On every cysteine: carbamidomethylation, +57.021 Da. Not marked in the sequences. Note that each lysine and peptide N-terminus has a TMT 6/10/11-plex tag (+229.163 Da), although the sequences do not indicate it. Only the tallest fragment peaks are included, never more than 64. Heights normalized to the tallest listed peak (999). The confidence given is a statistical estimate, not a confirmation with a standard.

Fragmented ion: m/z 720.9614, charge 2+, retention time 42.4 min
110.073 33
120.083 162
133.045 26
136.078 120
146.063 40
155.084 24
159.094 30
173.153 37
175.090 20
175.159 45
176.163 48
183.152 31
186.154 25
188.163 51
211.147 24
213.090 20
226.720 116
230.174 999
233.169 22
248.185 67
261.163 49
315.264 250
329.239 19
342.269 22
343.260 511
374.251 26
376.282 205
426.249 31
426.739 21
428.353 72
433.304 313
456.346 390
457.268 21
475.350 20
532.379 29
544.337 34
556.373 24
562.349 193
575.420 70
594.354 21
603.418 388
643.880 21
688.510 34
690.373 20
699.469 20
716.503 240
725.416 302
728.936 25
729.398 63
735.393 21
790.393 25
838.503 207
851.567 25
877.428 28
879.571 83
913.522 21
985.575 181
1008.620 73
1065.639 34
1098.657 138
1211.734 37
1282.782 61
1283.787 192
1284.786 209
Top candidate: LLFLYEGK
Posterior probability: 99%
Other possibilities: none close
Calculated monoisotopic mass: 1439.8794 Da | Matched intensity: 76% | Neutral mass: 1439.908 Da | Order taken from the database: none
Ion assignments: 230.174 whole tag | 343.260 b1 | 456.346 b2 | 603.418 b3 | 433.304 y2 | 725.416 y4 | 315.264 a1 | 716.503 b4 | 838.503 y5 | 376.282 y1 | 562.349 y3 | 985.575 y6 | 120.083 immonium F | 1098.657 y7 | 136.078 immonium Y | 879.571 b5 | 1008.620 b6 | 428.353 a2 | 575.420 a3 | 261.163 LF internal | 1065.639 b7 | 544.337 y3-H2O | 688.510 a4 | 374.251 LFL internal | 851.567 a5 | 233.169 LF-CO internal

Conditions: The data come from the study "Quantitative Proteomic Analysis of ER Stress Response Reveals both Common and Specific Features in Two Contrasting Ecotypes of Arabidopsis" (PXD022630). This one is from Arabidopsis thaliana. The study compares the proteome response to endoplasmic reticulum stress, induced by tunicamycin, in seedlings of two Arabidopsis ecotypes (Col and Ler) differing in stress sensitivity, with a bzip28 bzip60 double mutant in the Col background as a further control. Untreated and treated seedlings were analysed in three biological replicates using TMT isobaric labelling, so each run holds a mix of conditions. Recorded for this sample: material: whole seedlings. The enzyme used for digestion was trypsin. The peptide ions were fragmented by HCD; the mass spectrometer was Q Exactive.